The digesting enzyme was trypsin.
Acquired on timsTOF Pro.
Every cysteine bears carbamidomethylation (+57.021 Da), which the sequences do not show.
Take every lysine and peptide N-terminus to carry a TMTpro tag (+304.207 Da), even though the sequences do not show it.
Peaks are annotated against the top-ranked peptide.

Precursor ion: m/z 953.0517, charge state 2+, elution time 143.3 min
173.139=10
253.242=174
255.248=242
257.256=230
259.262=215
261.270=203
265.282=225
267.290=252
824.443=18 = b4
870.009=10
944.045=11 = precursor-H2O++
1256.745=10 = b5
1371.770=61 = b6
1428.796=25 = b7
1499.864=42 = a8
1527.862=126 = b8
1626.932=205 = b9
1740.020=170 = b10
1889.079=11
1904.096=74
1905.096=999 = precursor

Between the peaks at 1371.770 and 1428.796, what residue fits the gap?
Measured gap 57.026 versus residue mass 57.021: a match to glycine (G).

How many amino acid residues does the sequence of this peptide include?
The peptide has 11 residues.

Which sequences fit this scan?
YQLDKDGVVLF
Assignment confidence: almost certain, 99%

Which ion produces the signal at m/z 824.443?
m/z 824.443 is assigned as b4, that is, the first 4 residues (YQLD), charge 1+.

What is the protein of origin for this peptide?
Protein disulfide-isomerase (P4HB, Q8R4U2), residues 198 to 208; it is shared, with other genes numbering 2.